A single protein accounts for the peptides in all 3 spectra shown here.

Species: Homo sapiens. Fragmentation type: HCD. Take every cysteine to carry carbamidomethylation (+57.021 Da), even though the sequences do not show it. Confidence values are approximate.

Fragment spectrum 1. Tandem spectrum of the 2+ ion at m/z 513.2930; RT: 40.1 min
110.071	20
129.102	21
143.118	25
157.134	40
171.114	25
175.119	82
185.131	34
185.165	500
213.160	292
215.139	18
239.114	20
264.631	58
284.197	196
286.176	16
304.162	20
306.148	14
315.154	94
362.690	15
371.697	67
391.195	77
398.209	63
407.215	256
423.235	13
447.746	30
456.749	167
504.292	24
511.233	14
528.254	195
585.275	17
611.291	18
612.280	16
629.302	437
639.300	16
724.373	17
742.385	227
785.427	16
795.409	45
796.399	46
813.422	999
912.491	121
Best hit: IVALTHSER (99%)
Fragment annotation:
* 175.119 = y1
* 304.162 = y2
* 391.195 = y3
* 528.254 = y4
* 264.631 = y4(2+)
* 629.302 = y5
* 315.154 = y5(2+)
* 742.385 = y6
* 371.697 = y6(2+)
* 813.422 = y7
* 407.215 = y7(2+)
* 912.491 = y8
* 456.749 = y8(2+)
* 213.160 = b2
* 284.197 = b3
* 611.291 = y5-H2O
* 612.280 = y5-NH3
* 306.148 = y5-H2O(2+)
* 724.373 = y6-H2O
* 362.690 = y6-H2O(2+)
* 795.409 = y7-H2O
* 796.399 = y7-NH3
* 398.209 = y7-H2O(2+)
* 447.746 = y8-H2O(2+)
* 185.165 = a2
* 143.118 = internal VA-CO
* 157.134 = internal AL-CO
* 171.114 = internal VA
* 185.131 = internal AL
* 215.139 = internal LT
* 239.114 = internal TH
* 286.176 = internal ALT
* 423.235 = internal ALTH
* 110.071 = imm. H

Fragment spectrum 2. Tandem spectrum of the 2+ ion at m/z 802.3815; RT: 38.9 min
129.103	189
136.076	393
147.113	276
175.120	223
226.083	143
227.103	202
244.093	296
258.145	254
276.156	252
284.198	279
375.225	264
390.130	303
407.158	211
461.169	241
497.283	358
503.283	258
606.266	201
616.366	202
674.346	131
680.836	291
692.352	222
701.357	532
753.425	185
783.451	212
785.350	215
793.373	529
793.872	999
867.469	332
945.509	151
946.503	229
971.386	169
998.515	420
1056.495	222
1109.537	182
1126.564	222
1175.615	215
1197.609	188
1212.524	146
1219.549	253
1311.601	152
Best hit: QDYAQMNHIQVEK (99%)
Fragment annotation:
* 147.113 = y1
* 276.156 = y2
* 375.225 = y3
* 503.283 = y4
* 616.366 = y5
* 753.425 = y6
* 867.469 = y7
* 998.515 = y8
* 1126.564 = y9
* 1197.609 = y10
* 680.836 = y11(2+)
* 244.093 = b2
* 407.158 = b3
* 129.103 = y1-H2O
* 258.145 = y2-H2O
* 1109.537 = y9-NH3
* 226.083 = b2-H2O
* 390.130 = b3-NH3
* 461.169 = b4-NH3
* 1212.524 = b10-NH3
* 606.266 = b10-H2O(2+)
* 793.373 = prec-H2O(2+)
* 793.872 = prec-NH3(2+)
* 136.076 = imm. Y

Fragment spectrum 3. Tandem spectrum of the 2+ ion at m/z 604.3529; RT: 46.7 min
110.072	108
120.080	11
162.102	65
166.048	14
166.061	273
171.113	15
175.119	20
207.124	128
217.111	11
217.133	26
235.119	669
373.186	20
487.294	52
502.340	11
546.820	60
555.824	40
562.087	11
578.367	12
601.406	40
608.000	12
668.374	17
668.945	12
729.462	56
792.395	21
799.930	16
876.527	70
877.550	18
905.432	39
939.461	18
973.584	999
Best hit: PHPFQVTLLR (99%)
Fragment annotation:
* 175.119 = y1
* 502.340 = y4
* 601.406 = y5
* 729.462 = y6
* 876.527 = y7
* 973.584 = y8
* 487.294 = y8(2+)
* 555.824 = y9(2+)
* 235.119 = b2
* 546.820 = y9-H2O(2+)
* 217.111 = b2-H2O
* 207.124 = a2
* 373.186 = internal PFQ
* 110.072 = imm. H
* 120.080 = imm. F

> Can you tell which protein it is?
Rho guanine nucleotide exchange factor 16 (ARHGEF16, Q5VV41).

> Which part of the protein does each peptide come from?
QDYAQMNHIQVEK (549-561), PHPFQVTLLR (580-589), IVALTHSER (612-620).

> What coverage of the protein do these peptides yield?
5% coverage, from 32 of 709 residues.